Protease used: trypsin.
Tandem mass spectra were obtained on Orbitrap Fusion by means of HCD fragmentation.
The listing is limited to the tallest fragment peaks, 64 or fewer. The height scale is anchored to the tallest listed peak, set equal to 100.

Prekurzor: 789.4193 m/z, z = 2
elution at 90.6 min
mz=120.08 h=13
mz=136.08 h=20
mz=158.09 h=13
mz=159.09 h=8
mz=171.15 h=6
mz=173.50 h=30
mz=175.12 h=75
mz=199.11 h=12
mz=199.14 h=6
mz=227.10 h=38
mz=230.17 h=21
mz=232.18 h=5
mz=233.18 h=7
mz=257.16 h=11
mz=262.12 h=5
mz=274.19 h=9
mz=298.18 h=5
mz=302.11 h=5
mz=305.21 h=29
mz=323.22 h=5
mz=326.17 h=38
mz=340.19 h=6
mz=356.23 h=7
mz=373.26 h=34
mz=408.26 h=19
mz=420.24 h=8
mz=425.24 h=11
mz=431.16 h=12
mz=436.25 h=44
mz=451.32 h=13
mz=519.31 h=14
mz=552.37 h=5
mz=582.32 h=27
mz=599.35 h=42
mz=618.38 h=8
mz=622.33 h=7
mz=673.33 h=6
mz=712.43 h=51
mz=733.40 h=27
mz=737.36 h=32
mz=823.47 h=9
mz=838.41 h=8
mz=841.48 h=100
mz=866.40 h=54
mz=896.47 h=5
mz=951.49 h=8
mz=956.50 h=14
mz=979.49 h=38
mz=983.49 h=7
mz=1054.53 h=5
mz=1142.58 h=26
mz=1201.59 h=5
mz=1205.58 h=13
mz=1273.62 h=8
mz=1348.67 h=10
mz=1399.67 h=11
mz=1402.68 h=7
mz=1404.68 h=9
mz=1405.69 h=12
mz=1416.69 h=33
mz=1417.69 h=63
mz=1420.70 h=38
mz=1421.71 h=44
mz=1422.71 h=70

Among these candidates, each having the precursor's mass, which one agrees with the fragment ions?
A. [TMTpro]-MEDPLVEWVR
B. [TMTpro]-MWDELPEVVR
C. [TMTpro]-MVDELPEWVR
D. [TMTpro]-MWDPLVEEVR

[TMTpro]-MWDELPEVVR, choice B. Matched fragment ions of the b and y series: 4 for A, 14 for B, 4 for C and 8 for D.

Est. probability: 0.99
Peak identities:
  158.09 y1-NH3
  159.09 imm(W)
  171.15 int. VV-CO
  175.12 y1
  199.11 int. PE-CO
  199.14 int. VV
  227.10 int. PE
  257.16 y2-NH3
  274.19 y2
  302.11 int. WD
  305.21 intact tag
  326.17 int. PEV
  340.19 int. ELP
  356.23 y3-NH3
  373.26 y3
  408.26 a1
  425.24 int. PEVV
  431.16 int. WDE
  436.25 b1
  582.32 y5-NH3
  599.35 y5
  622.33 b2
  712.43 y6
  737.36 b3
  823.47 y7-H2O
  838.41 a4
  841.48 y7
  866.40 b4
  951.49 a5
  956.50 y8
  979.49 b5
  1142.58 y9
  1205.58 b7